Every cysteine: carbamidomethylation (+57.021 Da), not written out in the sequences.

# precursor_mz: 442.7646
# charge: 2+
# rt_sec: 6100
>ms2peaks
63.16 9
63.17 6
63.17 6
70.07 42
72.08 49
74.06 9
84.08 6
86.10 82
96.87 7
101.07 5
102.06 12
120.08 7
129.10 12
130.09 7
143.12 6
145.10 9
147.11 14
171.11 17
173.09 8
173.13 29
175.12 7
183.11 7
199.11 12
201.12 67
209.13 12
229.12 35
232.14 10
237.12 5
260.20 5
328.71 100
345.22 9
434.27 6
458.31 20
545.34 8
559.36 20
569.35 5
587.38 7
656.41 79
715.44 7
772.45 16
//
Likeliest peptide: VEPTLLGR (confident)
Formula: C39H69N11O12
Mass error: +2.2 ppm
Measured neutral mass: 883.515 Da
Order taken from the database: V1-E2
Fragment annotation:
328.71 y6^2+
86.10 imm(L/I)
656.41 y6
201.12 a2
72.08 imm(V)
70.07 imm(P)
229.12 b2
559.36 y5
458.31 y4
171.11 LG internal
102.06 imm(E)
199.11 PT internal
232.14 y2
74.06 imm(T)
345.22 y3
175.12 y1
143.12 LG-CO internal

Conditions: For digestion, trypsin was used. Acquisition: HCD on Q Exactive.